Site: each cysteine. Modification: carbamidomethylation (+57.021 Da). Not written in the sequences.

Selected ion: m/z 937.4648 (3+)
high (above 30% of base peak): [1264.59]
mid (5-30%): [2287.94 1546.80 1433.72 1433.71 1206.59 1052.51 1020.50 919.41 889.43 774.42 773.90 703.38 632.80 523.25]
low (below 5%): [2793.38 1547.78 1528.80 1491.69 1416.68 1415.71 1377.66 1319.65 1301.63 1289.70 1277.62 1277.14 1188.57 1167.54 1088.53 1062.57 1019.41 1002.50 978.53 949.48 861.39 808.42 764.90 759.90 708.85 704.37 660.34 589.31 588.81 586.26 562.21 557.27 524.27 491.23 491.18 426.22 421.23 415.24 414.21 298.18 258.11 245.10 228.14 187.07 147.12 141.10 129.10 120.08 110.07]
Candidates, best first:
  EGAPTAVSHGLWLNIPDYDAPTQMVK (confidence 90%)
PTMs: none | Formula: C126H192N32O39S | Calculated mass: 2809.3745 Da | Mass error: -0.7 ppm | Share of listed intensity explained: 76% | Cleavages seen: 12 of 25 | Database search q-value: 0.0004 | Observed mass: 2809.373 Da
Identified fragments: [(703.38, "y6"), (774.42, "y7"), (889.43, "y8"), (1052.51, "y9"), (1167.54, "y10"), (1264.59, "y11"), (632.80, "y11^2"), (1377.66, "y12"), (1491.69, "y13"), (1277.14, "y23^2"), (187.07, "b2"), (258.11, "b3"), (1020.50, "b11"), (1206.59, "b12"), (1319.65, "b13"), (660.34, "b13^2"), (1433.72, "b14"), (1546.80, "b15"), (773.90, "b15^2"), (129.10, "y1-H2O"), (589.31, "y5-NH3"), (1002.50, "b11-H2O"), (1188.57, "b12-H2O"), (1415.71, "b14-H2O"), (1416.68, "b14-NH3"), (708.85, "b14-NH3^2"), (1528.80, "b15-H2O"), (764.90, "b15-H2O^2"), (228.14, "int LN"), (491.18, "int PDYD"), (562.21, "int PDYDA"), (110.07, "imm H")]

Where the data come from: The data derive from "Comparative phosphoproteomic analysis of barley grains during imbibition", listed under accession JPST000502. The sample: organism: Hordeum vulgare; strain: Golden Promise; material: embryo; extract: phosphopeptide enrichment (HAMMOC, titania). Protease used: trypsin. The measurements were made on TripleTOF 5600.